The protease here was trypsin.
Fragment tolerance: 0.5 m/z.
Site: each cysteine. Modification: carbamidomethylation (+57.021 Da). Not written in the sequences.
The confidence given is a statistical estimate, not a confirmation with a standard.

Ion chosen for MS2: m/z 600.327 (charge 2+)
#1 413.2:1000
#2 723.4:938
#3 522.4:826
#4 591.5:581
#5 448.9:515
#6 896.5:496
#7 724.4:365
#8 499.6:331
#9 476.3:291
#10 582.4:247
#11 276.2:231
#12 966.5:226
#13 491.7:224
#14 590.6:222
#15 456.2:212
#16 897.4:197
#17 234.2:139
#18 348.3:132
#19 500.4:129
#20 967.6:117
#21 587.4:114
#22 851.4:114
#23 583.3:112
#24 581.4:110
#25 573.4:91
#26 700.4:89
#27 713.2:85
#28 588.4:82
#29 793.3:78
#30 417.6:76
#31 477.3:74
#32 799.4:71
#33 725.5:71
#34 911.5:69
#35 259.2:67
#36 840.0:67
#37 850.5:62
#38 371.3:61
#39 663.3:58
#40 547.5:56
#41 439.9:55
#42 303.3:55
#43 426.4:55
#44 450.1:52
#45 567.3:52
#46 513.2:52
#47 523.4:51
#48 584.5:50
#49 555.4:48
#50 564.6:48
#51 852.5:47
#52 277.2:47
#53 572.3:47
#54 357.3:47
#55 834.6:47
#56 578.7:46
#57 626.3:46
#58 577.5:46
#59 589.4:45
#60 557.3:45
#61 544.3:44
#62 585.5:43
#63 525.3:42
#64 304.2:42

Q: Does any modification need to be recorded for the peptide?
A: No, none to report.

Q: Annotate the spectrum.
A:
* 234.2 = y2 +SK
* 450.1 = y4 +TD
* 587.4 = y5 +H
* 700.4 = y6 +L
* 799.4 = y7 +V
* 896.5 = y8 +P
* 448.9 = y8^2
* 522.4 = y9^2 +F
* 851.4 = b8
* 966.5 = b9 +D
* 276.2 = a3
* 591.5 = prec-18^2
* 852.5 = b8 M+1
* 897.4 = y8 M+1
* 967.6 = b9 M+1

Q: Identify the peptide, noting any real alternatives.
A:
1) GVFPVLHTDSK (high)

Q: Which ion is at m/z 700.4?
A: m/z 700.4, ion y6, the last 6 residues (LHTDSK), charge 1+.

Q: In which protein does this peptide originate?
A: Pyruvate kinase (A0A8W8ITB4), residues 450 to 460 (other genes whose proteins hold it: 1).

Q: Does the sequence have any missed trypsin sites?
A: No missed cleavages.

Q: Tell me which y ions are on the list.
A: y2, y4, y5, y6, y7, y8 and y9.